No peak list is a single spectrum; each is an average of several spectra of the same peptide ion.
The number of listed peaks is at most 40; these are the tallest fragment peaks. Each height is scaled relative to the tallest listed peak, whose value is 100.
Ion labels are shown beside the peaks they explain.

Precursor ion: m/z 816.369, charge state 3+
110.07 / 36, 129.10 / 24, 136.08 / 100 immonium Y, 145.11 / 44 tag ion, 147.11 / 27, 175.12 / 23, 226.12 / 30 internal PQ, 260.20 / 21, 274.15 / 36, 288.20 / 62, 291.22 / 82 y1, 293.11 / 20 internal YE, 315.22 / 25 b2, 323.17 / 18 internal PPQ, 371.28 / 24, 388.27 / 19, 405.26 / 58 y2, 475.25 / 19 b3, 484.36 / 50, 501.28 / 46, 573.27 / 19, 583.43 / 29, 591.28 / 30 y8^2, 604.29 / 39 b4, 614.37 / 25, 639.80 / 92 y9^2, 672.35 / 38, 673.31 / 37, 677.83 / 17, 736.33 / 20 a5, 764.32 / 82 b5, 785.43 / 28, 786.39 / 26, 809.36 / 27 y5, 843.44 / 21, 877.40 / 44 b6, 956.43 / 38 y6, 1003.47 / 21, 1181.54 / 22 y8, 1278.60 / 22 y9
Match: [iTRAQ4plex]-AVC[Carbamidomethyl]EC[Carbamidomethyl]IYEPPQFC[Carbamidomethyl]EDNK[iTRAQ4plex]
Confidence: 0.99
Competing matches: none found
Chemical formula: C99[13C]6H159N25[15N]2O34S3; Explained intensity: 56%; Bond coverage: 11 of 16

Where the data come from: The analysed material came from Plasmodium falciparum. These are HCD spectra.